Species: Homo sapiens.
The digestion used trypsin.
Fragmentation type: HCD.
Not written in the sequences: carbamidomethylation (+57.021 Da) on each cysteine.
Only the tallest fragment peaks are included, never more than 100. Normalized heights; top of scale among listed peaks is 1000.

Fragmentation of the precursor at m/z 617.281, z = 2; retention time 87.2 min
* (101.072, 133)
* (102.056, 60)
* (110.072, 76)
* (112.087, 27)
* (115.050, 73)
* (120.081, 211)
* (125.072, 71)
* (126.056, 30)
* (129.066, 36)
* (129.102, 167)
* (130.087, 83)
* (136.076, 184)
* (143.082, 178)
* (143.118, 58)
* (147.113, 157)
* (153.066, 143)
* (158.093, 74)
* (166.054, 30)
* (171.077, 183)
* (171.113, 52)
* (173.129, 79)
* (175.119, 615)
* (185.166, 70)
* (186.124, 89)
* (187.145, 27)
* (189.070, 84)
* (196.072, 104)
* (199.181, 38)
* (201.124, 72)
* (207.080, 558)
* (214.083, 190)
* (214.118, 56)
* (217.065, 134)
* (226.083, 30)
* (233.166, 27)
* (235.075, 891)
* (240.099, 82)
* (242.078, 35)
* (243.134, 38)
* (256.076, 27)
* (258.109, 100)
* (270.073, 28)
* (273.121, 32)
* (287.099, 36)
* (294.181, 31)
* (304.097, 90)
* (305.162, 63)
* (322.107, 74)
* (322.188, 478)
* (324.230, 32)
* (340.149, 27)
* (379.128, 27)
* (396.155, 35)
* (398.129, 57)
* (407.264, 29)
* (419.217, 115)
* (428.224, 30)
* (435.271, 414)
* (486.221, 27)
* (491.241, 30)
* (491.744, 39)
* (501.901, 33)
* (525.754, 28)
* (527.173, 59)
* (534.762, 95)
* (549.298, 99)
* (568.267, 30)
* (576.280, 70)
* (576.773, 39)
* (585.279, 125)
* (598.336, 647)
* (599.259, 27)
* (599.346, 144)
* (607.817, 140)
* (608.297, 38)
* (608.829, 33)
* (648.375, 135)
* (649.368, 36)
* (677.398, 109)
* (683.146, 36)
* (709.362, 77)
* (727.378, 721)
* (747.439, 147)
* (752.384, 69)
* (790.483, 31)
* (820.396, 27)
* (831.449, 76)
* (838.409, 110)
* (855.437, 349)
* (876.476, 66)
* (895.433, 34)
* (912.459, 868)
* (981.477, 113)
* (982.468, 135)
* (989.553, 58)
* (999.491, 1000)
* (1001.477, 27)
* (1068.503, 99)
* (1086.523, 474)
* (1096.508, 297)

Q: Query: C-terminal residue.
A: The residue is arginine (R).

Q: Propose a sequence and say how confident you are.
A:
1. M[Oxidation]SSGQEYLFR 99%

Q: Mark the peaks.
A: 175.119 -> y1+ | 322.188 -> y2+ | 435.271 -> y3+ | 598.336 -> y4+ | 727.378 -> y5+ | 855.437 -> y6+ | 428.224 -> y6++ | 912.459 -> y7+ | 999.491 -> y8+ | 1086.523 -> y9+ | 235.075 -> b2+ | 322.107 -> b3+ | 379.128 -> b4+ | 158.093 -> y1-NH3+ | 305.162 -> y2-NH3+ | 709.362 -> y5-H2O+ | 838.409 -> y6-NH3+ | 419.217 -> y6-H2O++ | 895.433 -> y7-NH3+ | 981.477 -> y8-H2O+ | 982.468 -> y8-NH3+ | 491.241 -> y8-H2O++ | 1068.503 -> y9-H2O+ | 534.762 -> y9-H2O++ | 171.077 -> b2-CH4SO+ | 217.065 -> b2-H2O+ | 258.109 -> b3-CH4SO+ | 304.097 -> b3-H2O+ | 207.080 -> a2+ | 585.279 -> p-CH4SO++ | 273.121 -> int. SGQ | 101.072 -> immonium Q | 102.056 -> immonium E | 112.087 -> immonium R-NH3 | 120.081 -> immonium F | 136.076 -> immonium Y